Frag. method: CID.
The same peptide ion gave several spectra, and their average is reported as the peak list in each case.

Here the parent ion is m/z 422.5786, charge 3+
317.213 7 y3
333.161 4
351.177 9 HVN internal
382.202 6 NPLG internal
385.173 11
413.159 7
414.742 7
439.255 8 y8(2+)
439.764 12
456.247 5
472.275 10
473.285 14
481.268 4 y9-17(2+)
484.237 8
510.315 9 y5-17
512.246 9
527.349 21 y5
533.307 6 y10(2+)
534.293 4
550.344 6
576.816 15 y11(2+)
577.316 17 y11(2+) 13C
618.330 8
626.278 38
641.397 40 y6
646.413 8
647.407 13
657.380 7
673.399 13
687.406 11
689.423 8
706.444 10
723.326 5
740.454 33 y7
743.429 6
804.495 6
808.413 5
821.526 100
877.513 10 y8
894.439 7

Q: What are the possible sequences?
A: {"ISSTHVNPLGIK": 0.99}

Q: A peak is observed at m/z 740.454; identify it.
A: The peak at m/z 740.454 is the ion y7, which here means the last 7 residues (VNPLGIK), charge 1+.